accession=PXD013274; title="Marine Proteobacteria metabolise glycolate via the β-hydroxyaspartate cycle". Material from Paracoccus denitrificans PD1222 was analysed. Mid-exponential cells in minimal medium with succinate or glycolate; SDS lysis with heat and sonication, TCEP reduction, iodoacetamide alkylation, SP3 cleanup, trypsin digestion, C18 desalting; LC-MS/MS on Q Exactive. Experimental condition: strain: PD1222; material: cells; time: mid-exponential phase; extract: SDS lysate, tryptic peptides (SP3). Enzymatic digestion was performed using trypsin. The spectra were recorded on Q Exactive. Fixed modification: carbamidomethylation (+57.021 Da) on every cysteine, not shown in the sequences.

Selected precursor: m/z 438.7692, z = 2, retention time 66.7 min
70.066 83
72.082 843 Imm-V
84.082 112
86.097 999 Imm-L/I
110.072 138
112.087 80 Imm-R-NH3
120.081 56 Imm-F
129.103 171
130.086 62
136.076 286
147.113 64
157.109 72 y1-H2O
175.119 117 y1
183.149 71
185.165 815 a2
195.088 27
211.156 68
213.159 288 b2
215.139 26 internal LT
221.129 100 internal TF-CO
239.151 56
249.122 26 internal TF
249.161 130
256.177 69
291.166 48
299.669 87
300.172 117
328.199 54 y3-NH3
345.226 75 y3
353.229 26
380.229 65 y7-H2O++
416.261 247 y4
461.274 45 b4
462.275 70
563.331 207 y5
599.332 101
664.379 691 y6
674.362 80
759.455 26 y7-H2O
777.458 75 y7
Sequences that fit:
#1 VLTFAGLR | confident, 99%
Chemical formula: C41H69N11O10
Matched intensity: 72%
Organism: Paracoccus denitrificans
Precursor neutral mass: 875.524 Da